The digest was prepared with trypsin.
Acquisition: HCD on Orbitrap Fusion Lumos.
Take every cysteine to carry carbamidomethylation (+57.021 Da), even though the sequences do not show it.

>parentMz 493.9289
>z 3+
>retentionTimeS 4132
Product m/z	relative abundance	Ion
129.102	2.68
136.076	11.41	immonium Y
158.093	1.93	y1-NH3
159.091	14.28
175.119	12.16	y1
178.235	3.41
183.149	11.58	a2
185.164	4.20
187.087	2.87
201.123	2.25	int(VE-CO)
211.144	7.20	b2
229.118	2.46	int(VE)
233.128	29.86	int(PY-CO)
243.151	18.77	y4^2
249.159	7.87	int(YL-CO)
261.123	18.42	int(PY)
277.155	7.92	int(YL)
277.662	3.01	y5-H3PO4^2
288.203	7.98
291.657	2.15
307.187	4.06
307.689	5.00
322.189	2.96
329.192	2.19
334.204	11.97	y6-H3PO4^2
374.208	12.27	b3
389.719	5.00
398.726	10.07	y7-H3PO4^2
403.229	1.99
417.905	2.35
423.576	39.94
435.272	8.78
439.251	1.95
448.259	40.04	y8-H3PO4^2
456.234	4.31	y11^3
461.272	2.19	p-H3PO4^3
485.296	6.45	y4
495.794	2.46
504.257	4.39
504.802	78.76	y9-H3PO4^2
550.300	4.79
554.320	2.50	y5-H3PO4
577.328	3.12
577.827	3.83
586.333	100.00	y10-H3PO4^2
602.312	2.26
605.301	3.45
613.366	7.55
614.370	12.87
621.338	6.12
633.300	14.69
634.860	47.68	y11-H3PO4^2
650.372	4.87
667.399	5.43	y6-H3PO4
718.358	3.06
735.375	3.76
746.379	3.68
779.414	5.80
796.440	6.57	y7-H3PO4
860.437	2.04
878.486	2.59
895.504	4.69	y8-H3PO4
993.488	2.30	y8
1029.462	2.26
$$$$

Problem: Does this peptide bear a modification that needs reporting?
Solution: Yes, the peptide is modified: phosphorylation on S8.

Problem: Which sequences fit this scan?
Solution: LPYLVELS[+79.9663]PGRR
Estimated probability: 99%
Another precursor seems to contribute: ARFEELNADLFR, 3+, precursor 494.26. Ions: y2 322.189, y3 435.272, b4 504.257, y4 550.300, y5 621.338, b5 633.300, y6 735.375, b6 746.379